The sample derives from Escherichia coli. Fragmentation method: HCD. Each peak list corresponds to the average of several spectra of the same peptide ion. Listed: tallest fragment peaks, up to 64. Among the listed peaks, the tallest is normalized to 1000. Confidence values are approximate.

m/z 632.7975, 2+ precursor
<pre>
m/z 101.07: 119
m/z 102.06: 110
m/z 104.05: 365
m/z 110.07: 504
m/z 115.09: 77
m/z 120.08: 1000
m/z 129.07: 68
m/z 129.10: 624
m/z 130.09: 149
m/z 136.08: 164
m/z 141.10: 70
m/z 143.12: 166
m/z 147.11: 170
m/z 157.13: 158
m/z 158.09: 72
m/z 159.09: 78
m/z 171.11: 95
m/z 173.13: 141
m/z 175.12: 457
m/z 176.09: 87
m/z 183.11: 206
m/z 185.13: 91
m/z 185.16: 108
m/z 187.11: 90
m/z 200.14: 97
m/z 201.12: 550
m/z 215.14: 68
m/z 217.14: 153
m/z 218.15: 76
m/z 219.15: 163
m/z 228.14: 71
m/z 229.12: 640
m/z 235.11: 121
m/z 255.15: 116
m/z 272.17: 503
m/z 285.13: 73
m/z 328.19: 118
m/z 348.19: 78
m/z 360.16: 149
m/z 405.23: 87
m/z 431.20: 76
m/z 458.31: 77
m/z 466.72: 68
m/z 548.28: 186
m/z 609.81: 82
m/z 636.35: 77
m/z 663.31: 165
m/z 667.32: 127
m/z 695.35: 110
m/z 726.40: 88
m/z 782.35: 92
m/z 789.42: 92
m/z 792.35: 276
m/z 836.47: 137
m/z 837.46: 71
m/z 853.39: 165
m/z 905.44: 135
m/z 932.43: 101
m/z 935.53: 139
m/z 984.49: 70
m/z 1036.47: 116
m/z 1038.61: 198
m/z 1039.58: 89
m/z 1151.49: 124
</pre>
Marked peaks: 102.06 [imm E], 104.05 [imm M], 120.08 [imm F], 158.09 [y1-NH3], 175.12 [y1], 201.12 [a2], 229.12 [b2], 255.15 [y2-NH3], 272.17 [y2], 360.16 [b3], 548.28 [y4], 663.31 [y5], 792.35 [y6], 905.44 [y7], 1036.47 [y8], 1151.49 [y9]
Proposed peptide: IDMLEDFEPR
How sure: uncertain, 50%
Lower-ranked matches: IDMLD[+14.0157]DFEPR - outside chance, 35%